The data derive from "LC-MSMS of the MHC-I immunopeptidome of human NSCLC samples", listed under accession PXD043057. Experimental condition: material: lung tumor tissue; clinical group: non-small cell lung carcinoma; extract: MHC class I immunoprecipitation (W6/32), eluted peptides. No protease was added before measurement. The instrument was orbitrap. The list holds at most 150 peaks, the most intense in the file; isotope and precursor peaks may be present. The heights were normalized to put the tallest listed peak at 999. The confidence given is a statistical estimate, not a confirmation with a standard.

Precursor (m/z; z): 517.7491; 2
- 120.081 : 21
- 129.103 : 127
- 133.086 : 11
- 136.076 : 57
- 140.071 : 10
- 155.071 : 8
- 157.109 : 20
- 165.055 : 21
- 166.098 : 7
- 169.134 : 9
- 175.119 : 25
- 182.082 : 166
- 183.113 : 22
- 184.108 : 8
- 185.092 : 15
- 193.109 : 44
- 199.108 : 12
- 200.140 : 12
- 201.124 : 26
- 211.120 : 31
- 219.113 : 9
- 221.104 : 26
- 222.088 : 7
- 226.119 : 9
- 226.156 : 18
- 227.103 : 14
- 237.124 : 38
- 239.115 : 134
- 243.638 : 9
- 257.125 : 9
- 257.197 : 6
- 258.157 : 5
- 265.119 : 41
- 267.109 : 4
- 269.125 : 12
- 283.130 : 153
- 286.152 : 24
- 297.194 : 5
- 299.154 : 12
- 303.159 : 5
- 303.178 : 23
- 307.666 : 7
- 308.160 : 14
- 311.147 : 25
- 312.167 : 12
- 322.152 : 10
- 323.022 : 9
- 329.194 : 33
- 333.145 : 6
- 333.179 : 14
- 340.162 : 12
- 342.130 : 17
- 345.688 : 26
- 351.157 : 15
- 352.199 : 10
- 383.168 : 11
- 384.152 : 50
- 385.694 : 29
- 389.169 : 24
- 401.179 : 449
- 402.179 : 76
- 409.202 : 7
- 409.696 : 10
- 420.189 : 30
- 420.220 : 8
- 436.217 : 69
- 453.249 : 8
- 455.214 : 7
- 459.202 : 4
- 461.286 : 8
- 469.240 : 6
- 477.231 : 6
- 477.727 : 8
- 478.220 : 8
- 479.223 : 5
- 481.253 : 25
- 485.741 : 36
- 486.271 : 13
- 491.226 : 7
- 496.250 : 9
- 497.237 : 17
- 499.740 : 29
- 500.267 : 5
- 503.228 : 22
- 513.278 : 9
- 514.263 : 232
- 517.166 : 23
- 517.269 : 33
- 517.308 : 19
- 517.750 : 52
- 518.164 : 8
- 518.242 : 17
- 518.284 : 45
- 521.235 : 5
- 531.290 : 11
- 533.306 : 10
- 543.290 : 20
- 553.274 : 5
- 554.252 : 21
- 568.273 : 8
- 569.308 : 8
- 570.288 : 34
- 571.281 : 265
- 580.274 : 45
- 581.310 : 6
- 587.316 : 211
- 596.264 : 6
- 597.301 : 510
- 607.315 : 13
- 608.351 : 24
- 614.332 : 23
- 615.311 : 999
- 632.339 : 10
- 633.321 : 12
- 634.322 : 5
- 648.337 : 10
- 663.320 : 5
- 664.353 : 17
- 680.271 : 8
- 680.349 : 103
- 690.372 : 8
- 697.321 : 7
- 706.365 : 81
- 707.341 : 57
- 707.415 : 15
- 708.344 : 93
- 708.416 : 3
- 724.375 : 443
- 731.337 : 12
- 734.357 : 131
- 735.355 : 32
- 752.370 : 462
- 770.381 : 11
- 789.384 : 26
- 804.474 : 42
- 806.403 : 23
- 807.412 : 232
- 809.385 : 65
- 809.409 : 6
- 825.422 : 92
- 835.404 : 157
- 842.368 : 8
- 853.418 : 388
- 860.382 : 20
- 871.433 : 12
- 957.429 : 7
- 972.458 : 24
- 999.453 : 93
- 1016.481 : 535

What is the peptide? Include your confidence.
REDITHTY
Estimated confidence: confident, 99%

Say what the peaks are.
182.08 (y1); 283.13 (y2); 420.19 (y3); 521.24 (y4); 286.15 (b2); 401.18 (b3); 514.26 (b4); 615.31 (b5); 308.16 (b5²⁺); 752.37 (b6); 853.42 (b7); 265.12 (y2-H2O); 402.18 (y3-H2O); 503.23 (y4-H2O); 731.34 (y6-H2O); 860.38 (y7-H2O); 269.13 (b2-NH3); 383.17 (b3-H2O); 384.15 (b3-NH3); 496.25 (b4-H2O); 497.24 (b4-NH3); 597.30 (b5-H2O); 299.15 (b5-H2O²⁺); 734.36 (b6-H2O); 835.40 (b7-H2O); 258.16 (a2); 486.27 (a4); 587.32 (a5); 724.38 (a6); 825.42 (a7); 517.75 (precursor²⁺); 211.12 (int TH-CO); 221.10 (int TH-H2O); 239.12 (int TH); 322.15 (int THT-H2O); 340.16 (int THT); 352.20 (int ITH); 453.25 (int ITHT); 136.08 (immonium Y); 735.36 (b6-H2O isotope)

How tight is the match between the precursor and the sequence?
Expected m/z 517.7487; deviation +0.7 ppm.

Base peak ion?
m/z 615.311 is assigned as b5, that is, the first 5 residues (REDIT), charge 1+.

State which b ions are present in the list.
b2, b3, b4, b5, b6 and b7.